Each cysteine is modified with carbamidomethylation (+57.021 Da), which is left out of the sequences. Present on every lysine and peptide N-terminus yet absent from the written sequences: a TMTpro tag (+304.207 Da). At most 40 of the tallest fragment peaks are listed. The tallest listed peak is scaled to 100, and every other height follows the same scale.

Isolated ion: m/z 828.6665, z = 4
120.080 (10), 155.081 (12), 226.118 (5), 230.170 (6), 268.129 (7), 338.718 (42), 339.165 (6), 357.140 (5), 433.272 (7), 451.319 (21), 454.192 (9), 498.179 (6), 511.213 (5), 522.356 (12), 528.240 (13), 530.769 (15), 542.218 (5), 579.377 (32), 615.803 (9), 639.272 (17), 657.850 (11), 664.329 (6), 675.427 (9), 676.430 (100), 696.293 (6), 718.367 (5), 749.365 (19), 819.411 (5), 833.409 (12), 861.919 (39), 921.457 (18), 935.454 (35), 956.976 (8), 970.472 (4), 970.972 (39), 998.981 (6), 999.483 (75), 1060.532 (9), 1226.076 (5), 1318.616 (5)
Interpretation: GAP[Oxidation]GDRGEP[Oxidation]GPP[Oxidation]GPAGFAGPP[Oxidation]GADGQPGAK, medium, 65%
Neutral mass: 3310.637 Da
Fragment annotation:
120.080 10 imm F
155.081 12 GP internal
226.118 5 QP internal
230.170 6 unassigned
268.129 7 P[Oxidation]GP internal
338.718 42 y4^2+
339.165 6 P[Oxidation]GPA internal
357.140 5 AP[Oxidation]GD internal
433.272 7 b2
451.319 21 y1
454.192 9 PP[Oxidation]GAD internal
498.179 6 unassigned
511.213 5 PP[Oxidation]GADG internal
522.356 12 y2
528.240 13 unassigned
530.769 15 b8^2+
542.218 5 P[Oxidation]GADGQ internal
579.377 32 y3
615.803 9 b10^2+
639.272 17 unassigned
657.850 11 y11^2+
664.329 6 b11^2+
675.427 9 unassigned
676.430 100 y4
696.293 6 unassigned
718.367 5 b5
749.365 19 b13^2+
819.411 5 unassigned
833.409 12 b15^2+
861.919 39 b16^2+
921.457 18 unassigned
935.454 35 b17^2+
956.976 8 unassigned
970.472 4 unassigned
970.972 39 b18^2+
998.981 6 unassigned
999.483 75 b19^2+
1060.532 9 b8
1226.076 5 b24^2+
1318.616 5 b26^2+

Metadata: Sample species: Homo sapiens. Digestion protease: trypsin. Instrument = Orbitrap Exploris 480; fragmentation = HCD.